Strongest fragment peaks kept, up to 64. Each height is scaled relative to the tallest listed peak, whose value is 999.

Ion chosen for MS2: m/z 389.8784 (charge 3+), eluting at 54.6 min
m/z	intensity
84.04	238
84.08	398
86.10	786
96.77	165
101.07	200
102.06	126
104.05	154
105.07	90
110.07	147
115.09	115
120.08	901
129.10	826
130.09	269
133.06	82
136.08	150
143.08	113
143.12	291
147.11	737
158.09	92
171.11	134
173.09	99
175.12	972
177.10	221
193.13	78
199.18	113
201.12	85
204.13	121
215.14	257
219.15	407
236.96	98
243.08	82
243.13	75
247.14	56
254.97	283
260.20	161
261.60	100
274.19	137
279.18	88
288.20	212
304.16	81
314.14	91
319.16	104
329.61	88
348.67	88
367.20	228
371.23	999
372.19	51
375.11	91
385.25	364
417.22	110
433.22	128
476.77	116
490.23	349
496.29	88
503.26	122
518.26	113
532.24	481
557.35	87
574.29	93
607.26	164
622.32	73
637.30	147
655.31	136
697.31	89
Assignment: SQRPADQPLR (prob. 99%)
Modified residues: none
Share of listed intensity explained: 26%
Observed mass: 1166.613 Da
Stretches of unproven order: S1-Q2, P4-D6
Fragment annotation: [(175.12, "y1"), (86.10, "Imm-L/I"), (385.25, "y3"), (84.04, "Imm-Q-NH3"), (288.20, "y2"), (101.07, "Imm-Q"), (637.30, "b6-H2O"), (655.31, "b6"), (476.77, "y8^2"), (319.16, "b6-H2O^2"), (158.09, "y1-NH3"), (496.29, "y4-NH3"), (193.13, "y3^2"), (622.32, "internal-PADQPL"), (372.19, "b3")]

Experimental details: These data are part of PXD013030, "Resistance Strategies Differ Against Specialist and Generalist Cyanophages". The sample: organism: Synechococcus; treatment: cyanophage infection. Digest: trypsin. How were the spectra acquired? On Q Exactive, using HCD.